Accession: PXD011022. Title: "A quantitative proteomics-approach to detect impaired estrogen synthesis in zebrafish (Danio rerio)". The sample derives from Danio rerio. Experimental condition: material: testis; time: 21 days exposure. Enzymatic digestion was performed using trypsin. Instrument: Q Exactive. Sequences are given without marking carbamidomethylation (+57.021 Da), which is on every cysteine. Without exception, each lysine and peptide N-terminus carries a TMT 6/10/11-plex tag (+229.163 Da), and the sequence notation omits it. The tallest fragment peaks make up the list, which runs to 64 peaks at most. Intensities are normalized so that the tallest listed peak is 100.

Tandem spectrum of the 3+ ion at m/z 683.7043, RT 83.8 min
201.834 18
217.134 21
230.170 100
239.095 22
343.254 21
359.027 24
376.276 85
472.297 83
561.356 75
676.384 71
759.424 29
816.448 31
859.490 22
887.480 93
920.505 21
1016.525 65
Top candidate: LEWTGAELPFDGQK (prob. 0.99)
PTMs: only the fixed ones; Calculated monoisotopic mass: 2048.0984 Da; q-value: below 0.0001; Neutral mass: 2048.091 Da; Order not fixed by the main ion series: W3-T4, P9-F10, G12-Q13
Marked peaks:
230.170: cleaved tag
887.480: b6
376.276: y1
472.297: b2
561.356: y3
676.384: y4
1016.525: b7
816.448: b5
759.424: b4
859.490: a6
920.505: y6
343.254: b1